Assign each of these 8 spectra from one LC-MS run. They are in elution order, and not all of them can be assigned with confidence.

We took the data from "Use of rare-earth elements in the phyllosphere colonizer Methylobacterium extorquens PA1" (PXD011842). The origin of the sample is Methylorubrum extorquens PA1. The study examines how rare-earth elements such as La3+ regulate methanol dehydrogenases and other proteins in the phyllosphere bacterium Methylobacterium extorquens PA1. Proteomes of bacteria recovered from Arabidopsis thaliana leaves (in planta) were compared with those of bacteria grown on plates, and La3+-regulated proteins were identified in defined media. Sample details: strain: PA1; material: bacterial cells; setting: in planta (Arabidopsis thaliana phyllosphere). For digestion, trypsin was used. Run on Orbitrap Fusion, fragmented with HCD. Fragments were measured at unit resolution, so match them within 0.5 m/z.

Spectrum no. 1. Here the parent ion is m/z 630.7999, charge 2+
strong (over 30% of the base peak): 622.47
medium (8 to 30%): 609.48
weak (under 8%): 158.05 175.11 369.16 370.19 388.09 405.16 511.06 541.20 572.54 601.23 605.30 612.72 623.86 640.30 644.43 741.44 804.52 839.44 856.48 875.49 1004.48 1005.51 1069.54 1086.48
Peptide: [Carbamyl]-GREAAQAETER
Certainty: fairly high
Modifications: carbamylation on the N-terminus
Calculated monoisotopic mass: 1259.5854 Da
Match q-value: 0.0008
Order not fixed by the main ion series: G1-Q6, A7-E8, T9-E10
Fragment ions: [(175.11, "y1"), (369.16, "b3-NH3"), (405.16, "y3"), (605.30, "y5"), (1086.48, "b10")]

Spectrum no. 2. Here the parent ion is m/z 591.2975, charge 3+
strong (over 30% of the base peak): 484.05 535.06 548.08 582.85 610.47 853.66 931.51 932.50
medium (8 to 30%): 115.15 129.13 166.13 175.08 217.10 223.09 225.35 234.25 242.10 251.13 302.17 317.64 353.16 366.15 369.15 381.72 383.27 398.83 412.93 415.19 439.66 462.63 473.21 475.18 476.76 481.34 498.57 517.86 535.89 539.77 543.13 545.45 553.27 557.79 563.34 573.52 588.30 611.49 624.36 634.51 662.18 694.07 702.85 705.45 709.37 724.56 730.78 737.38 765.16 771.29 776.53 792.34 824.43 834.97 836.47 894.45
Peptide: [Carbamyl]-AHEENLTGTAAAYRPK
Certainty: medium
Fragment ions: [(115.15, "b1"), (129.13, "y1-H2O"), (383.27, "y3-NH3"), (563.34, "y4"), (624.36, "b5"), (634.51, "y5"), (705.45, "y6"), (709.37, "a6"), (737.38, "b6"), (765.16, "b14 2+"), (776.53, "y7")]

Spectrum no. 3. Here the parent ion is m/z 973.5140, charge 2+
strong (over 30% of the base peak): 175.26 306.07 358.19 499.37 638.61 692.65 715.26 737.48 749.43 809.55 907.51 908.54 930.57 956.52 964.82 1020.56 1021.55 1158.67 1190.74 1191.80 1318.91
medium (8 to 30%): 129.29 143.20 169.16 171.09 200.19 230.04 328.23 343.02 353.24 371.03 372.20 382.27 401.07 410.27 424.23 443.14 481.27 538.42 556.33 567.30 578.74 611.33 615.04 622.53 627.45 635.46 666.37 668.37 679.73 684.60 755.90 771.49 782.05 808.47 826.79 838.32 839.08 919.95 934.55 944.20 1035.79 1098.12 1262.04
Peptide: AVVTQQGAAVLGTGGPTFDR via the M+1 peak
Certainty: high
Modifications: none
Calculated monoisotopic mass: 1944.0065 Da
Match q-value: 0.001
Species: Methylorubrum extorquens
Order not fixed by the main ion series: A1-V2, V3-Q5, A9-V10, G12-T13, T17-D19
Fragment ions: [(143.20, "a2"), (171.09, "b2"), (175.26, "y1"), (353.24, "b4-H2O"), (499.37, "b5"), (538.42, "y4"), (622.53, "y13-H2O 2+"), (627.45, "b6"), (635.46, "y5"), (666.37, "b7-H2O"), (684.60, "b7"), (737.48, "b8-H2O"), (749.43, "y7"), (808.47, "b9-H2O"), (809.55, "b9-NH3"), (907.51, "y9"), (1020.56, "y10"), (1021.55, "y10 isotope"), (1190.74, "y12"), (1191.80, "y12 isotope"), (1318.91, "y14")]

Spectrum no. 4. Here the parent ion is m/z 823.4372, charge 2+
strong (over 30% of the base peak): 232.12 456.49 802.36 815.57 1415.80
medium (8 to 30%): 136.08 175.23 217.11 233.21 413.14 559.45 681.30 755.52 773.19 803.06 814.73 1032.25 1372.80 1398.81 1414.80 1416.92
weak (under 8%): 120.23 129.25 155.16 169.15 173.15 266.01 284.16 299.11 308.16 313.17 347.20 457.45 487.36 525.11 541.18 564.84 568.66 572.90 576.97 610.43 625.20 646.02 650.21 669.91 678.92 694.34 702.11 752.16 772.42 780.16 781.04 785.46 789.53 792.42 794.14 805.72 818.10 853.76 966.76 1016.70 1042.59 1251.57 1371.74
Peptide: [Carbamyl]-YTVVNDRPVLVDGR
Certainty: fairly high
Modifications: carbamylation on the N-terminus
Calculated monoisotopic mass: 1644.8584 Da
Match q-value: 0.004
Species: Methylorubrum extorquens
Order not fixed by the main ion series: Y1-T2, V3-D6, P8-V9, L10-V11
Fragment ions: [(136.08, "imm(Y)"), (175.23, "y1"), (232.12, "y2"), (308.16, "b2"), (347.20, "y3"), (456.49, "y8 2+"), (559.45, "y5"), (669.91, "y12 2+"), (755.52, "y7"), (814.73, "p-H2O 2+"), (1414.80, "b12")]

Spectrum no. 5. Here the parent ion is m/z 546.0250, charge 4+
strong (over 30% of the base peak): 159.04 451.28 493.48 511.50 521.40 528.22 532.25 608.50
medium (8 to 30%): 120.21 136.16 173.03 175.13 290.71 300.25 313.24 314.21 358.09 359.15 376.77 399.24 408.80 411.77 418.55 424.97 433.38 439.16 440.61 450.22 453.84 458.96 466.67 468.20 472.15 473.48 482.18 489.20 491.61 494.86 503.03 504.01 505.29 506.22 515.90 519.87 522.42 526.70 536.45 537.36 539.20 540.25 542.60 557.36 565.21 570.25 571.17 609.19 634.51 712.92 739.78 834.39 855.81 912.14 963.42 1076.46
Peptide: N[Deamidated]GWLDGDRAMTESLLAFKR
Certainty: high
Modifications: deamidation on N1
Calculated monoisotopic mass: 2180.0684 Da
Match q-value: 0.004
Species: Methylorubrum extorquens
Order not fixed by the main ion series: N1-G2, D5-A9, M10-T11, S13-L14, F17-K18
Fragment ions: [(120.21, "imm(F)"), (159.04, "imm(W)"), (173.03, "b2"), (175.13, "y1"), (450.22, "y3"), (472.15, "b4"), (493.48, "b9 2+"), (521.40, "y4"), (522.42, "y4 isotope"), (570.25, "b5-NH3"), (608.50, "y16 3+"), (634.51, "y5"), (834.39, "y7"), (855.81, "y15 2+"), (912.14, "y16 2+"), (963.42, "y8")]

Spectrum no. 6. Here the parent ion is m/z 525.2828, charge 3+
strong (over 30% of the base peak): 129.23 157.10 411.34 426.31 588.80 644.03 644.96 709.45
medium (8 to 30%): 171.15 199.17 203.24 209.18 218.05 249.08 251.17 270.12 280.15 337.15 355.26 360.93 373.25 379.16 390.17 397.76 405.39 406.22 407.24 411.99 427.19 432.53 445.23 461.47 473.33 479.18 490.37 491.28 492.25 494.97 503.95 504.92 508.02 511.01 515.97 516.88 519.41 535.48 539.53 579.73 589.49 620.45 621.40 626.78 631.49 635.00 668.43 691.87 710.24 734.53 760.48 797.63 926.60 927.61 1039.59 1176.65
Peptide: [Carbamyl]-LLQHIEEEIAHAK
Certainty: fairly high
Modifications: carbamylation on the N-terminus
Calculated monoisotopic mass: 1572.8260 Da
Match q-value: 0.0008
Species: Methylorubrum extorquens
Order not fixed by the main ion series: L2-Q3, H11-K13
Fragment ions: [(129.23, "a1 or y1-H2O"), (157.10, "b1"), (355.26, "y3"), (426.31, "y4"), (427.19, "y4 isotope"), (519.41, "p-H2O 3+"), (535.48, "b4"), (539.53, "y5"), (588.80, "y10 2+"), (620.45, "a5"), (631.49, "b5-NH3"), (644.03, "y11-H2O 2+"), (668.43, "y6"), (709.45, "y12 2+"), (797.63, "y7"), (926.60, "y8"), (927.61, "y8 isotope"), (1039.59, "y9"), (1176.65, "y10")]

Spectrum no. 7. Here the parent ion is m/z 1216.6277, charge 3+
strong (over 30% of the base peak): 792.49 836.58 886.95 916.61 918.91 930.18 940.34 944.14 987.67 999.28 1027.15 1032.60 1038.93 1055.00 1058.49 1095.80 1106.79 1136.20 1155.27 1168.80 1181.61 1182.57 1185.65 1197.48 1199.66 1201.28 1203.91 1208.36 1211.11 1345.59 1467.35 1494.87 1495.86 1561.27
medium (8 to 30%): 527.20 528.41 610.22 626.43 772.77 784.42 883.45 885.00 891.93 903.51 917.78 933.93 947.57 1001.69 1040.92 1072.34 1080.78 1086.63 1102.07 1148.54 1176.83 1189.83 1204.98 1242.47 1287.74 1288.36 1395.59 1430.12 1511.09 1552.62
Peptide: PETAQTSGSVVQTGGVAFAN[Deamidated]HLPLALIAGPC[Carbamidomethyl]QLEGR
Certainty: very low
Other contenders: PETAQTSGSVVQTGGVAFANHLPLALIAGPC[Carbamidomethyl]QLEGR via the M+1 peak [very low]; PETAQTSGSVVQ[Deamidated]TGGVAFANHLPLALIAGPC[Carbamidomethyl]QLEGR [very low]
Fragment ions for the first candidate: [(527.20, "b5"), (916.61, "y8"), (917.78, "y8 isotope"), (987.67, "y9"), (1181.61, "y23 2+"), (1185.65, "b12"), (1211.11, "p-H2O 3+"), (1395.59, "y27 2+ or b29 2+"), (1467.35, "y29 2+"), (1494.87, "y14"), (1511.09, "y30 2+"), (1561.27, "y31 2+")]

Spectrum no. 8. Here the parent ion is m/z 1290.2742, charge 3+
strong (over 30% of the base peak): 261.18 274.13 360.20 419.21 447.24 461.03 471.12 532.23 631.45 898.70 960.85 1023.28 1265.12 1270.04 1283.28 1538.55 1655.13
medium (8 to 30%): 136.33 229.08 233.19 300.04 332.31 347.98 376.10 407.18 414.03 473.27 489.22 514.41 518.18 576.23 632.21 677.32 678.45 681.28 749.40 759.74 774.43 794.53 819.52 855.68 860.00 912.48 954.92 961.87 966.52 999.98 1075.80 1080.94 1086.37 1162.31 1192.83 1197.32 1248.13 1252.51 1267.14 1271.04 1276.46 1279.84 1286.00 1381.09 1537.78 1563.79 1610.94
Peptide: LFVEAAYPEDEIVEITEPGEWVSDSDTGTKN[Deamidated]GDVR
Certainty: medium
Fragment ions: [(233.19, "a2"), (261.18, "b2"), (274.13, "y2"), (360.20, "b3"), (489.22, "b4"), (532.23, "y10 2+"), (631.45, "b6"), (819.52, "y15 2+"), (860.00, "b15 2+"), (912.48, "y17 2+"), (960.85, "y18 2+"), (1023.28, "b18 2+"), (1075.80, "y20 2+"), (1197.32, "y22 2+"), (1252.51, "y34 3+"), (1538.55, "y28 2+"), (1610.94, "y29-H2O 2+"), (1655.13, "y30 2+ or b30 2+")]